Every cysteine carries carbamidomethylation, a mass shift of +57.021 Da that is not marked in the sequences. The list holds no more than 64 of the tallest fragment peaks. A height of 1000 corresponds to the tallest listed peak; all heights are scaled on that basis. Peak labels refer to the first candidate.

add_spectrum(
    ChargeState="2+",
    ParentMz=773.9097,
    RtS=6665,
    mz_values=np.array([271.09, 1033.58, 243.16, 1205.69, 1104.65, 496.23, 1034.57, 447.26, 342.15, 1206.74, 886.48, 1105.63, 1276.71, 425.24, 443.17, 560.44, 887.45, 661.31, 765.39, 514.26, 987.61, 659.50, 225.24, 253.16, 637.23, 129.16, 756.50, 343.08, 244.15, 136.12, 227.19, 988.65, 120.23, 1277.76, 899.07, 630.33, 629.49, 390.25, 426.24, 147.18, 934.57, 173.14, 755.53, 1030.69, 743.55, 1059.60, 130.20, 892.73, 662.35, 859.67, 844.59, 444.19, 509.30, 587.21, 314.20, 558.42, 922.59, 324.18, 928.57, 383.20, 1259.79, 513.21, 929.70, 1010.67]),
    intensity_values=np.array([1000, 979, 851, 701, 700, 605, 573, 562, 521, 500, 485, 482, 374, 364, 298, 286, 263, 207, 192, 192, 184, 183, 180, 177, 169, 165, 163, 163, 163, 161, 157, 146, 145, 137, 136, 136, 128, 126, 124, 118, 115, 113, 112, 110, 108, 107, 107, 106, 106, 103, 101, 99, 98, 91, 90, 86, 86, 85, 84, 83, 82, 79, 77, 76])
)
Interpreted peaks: immonium F = 120.23, y1-18 = 129.16, y1 = 147.18, a2 = 243.16, b2-18 = 253.16, b2 = 271.09, a3 = 314.20, b3-18 = 324.18, b3 = 342.15, y3 = 390.25, b4-18 = 425.24, b4-18 isotope = 426.24, b4 = 443.17, b4 isotope = 444.19, y4 = 447.26, b5-18 = 496.23, b5 = 514.26, y5 = 560.44, y6 = 659.50, b6 = 661.31, b6 isotope = 662.35, b7-18 or y7-17 = 756.50, y8 = 886.48, y8 isotope = 887.45, b9 = 987.61, b9 isotope = 988.65, y9 = 1033.58, y9 isotope = 1034.57, y10 = 1104.65, y10 isotope = 1105.63, y11 = 1205.69, y11 isotope = 1206.74, y12 = 1276.71, y12 isotope = 1277.76
Top candidate: (ac)-DLATAFLNVLGNEK
Estimated probability: 75%

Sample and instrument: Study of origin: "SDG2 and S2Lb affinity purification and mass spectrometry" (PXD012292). Biological source: Arabidopsis thaliana. Experimental condition: material: seedlings; time: 10 days old. Proteolysis was carried out with trypsin. Measurements were performed with Orbitrap Fusion as the instrument. Fragment masses are of low resolution, good to about 0.5 m/z.